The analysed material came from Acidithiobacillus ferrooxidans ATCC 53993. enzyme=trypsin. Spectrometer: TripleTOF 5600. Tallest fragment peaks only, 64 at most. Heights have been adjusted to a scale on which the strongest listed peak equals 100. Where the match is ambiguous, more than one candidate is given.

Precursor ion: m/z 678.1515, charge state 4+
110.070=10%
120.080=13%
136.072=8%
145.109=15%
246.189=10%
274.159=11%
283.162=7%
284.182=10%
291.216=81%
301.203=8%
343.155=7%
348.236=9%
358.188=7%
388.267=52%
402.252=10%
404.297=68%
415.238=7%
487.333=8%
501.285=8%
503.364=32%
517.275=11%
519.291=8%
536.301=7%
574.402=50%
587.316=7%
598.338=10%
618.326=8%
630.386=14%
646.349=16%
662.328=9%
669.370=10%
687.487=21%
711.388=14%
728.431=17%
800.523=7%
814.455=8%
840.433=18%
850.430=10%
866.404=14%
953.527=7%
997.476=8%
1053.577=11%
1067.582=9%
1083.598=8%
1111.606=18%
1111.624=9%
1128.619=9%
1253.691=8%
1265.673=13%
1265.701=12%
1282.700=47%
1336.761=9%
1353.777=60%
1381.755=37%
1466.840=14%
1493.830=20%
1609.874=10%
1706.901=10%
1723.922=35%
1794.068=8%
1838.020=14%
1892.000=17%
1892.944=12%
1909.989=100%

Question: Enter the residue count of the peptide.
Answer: A total of 23 residues.

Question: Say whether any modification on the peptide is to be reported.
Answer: Yes. Mods: an iTRAQ 4-plex tag on the N-terminus and an iTRAQ 4-plex tag on K23.

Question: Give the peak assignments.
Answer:
| m/z | ion |
|---|---|
| 145.109 | tag ion |
| 291.216 | y1 |
| 404.297 | y2 |
| 503.364 | y3 |
| 536.301 | b8^2+ |
| 574.402 | y4 |
| 687.487 | y5 |
| 728.431 | b5 |
| 840.433 | b6-17 |
| 953.527 | b7-17 |
| 1053.577 | b8-18 |
| 1111.606 | b9-17 |
| 1128.619 | b9 |
| 1265.673 | b11-17 |
| 1282.700 | b11 |
| 1353.777 | a12 |
| 1381.755 | b12 |
| 1706.901 | b15-17 |
| 1723.922 | b15 |
| 1892.000 | b17-18 |
| 1892.944 | b17-17 |
| 1909.989 | b17 |

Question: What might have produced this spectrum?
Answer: [iTRAQ4plex]-RVGRDEITGPGVLNDADIIAVLK[iTRAQ4plex] - almost certain

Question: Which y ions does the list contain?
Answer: y1, y2, y3, y4 and y5.

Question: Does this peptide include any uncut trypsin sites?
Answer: Yes, 2; the enzyme did not cut after R1 and R4.